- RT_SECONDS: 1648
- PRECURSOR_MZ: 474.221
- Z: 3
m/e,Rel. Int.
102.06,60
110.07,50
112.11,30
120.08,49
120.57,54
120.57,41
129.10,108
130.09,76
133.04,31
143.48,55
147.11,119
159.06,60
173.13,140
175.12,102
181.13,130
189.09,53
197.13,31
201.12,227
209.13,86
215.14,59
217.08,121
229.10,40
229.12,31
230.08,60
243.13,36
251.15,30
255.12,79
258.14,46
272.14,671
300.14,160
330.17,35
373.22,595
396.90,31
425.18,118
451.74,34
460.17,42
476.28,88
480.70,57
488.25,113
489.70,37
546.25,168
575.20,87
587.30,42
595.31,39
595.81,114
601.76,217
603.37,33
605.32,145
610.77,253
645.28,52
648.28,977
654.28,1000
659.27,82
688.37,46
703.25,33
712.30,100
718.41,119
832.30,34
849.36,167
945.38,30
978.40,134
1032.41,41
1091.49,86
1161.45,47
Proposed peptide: LSELEHM[+31.9898]C[+57.0215]LEK (strong, 90%)
Mods: dioxidation on M7 and carbamidomethylation on C8
Elemental formula: C58H97N15O22S2
Protein match: Chromosome condensation protein dpy-27 (dpy-27, P48996)
Protein's organism: Caenorhabditis elegans
Measured neutral mass: 1419.641 Da
Fragment assignments:
- imm(E), 102.06
- imm(H), 110.07
- y1-H2O, 129.10
- y1-NH3, 130.09
- imm(C(cam)), 133.04
- y1, 147.11
- a2, 173.13
- b2, 201.12
- y2-H2O, 258.14
- b3, 330.17
- y6++, 425.18
- y7-H2O++, 480.70
- y7++, 489.70
- y8++, 546.25
- y9-H2O++, 601.76
- y9++, 610.77
- y10-H2O++, 645.28
- y10++, 654.28
- y5, 712.30
- y6, 849.36
- y7, 978.40
- b8, 1032.41
- y8, 1091.49

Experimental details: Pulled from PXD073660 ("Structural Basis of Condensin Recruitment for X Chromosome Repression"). Sample from Caenorhabditis elegans. Digestion: trypsin. For these measurements the instrument was Orbitrap Ascend.